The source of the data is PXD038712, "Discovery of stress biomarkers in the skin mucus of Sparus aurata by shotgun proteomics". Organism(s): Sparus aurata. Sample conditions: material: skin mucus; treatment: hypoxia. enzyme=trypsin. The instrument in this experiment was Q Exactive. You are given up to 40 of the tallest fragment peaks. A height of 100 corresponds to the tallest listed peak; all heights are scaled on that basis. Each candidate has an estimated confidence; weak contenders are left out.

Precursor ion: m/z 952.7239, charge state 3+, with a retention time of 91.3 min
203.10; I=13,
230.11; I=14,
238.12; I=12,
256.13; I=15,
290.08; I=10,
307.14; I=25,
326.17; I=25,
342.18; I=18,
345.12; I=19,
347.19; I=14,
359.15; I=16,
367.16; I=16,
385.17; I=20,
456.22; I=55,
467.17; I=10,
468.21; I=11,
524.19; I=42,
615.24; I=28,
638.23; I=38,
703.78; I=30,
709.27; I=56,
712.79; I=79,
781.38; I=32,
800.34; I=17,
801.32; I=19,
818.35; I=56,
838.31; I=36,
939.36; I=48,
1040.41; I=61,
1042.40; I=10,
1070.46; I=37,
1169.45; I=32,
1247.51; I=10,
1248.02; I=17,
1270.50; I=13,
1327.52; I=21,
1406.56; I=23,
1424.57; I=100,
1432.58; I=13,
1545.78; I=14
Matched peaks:
y2	307.14
y3	467.17
y4	524.19
y5	638.23
y6	709.27
y7	838.31
y8	939.36
y9	1040.41
y10	1169.45
y11	1270.50
y12	1327.52
y13	1424.57
y13(2+)	712.79
y22(2+)	1247.51
b2	203.10
b7	818.35
b12	1432.58
y13-H2O	1406.56
y13-H2O(2+)	703.78
b3-H2O	345.12
b7-H2O	800.34
b7-NH3	801.32
int(PGT-H2O)	238.12
int(PGT)	256.13
int(C[Carbamidomethyl]E)	290.08
int(PLD)	326.17
int(PPF)	342.18
int(EPGT)	385.17
int(PPFN)	456.22
int(PLDC[Carbamidomethyl]E)	615.24
y22(2+) isotope	1248.02
Possible sequences:
1. TTC[Carbamidomethyl]PPFNPLDC[Carbamidomethyl]EPGTETTEANGC[Carbamidomethyl]C[Carbamidomethyl]K, 99%
PTMs: carbamidomethylation on C3, carbamidomethylation on C11, carbamidomethylation on C23 and carbamidomethylation on C24
Molecular formula: C115H178N32O45S4
Calculated mass: 2855.1507 Da
Precursor mass error: -0.3 ppm
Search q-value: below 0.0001
Protein: Uncharacterized protein (A0A671UBK6)
Position in protein: 910-934
Organism: Sparus aurata
Precursor neutral mass: 2855.150 Da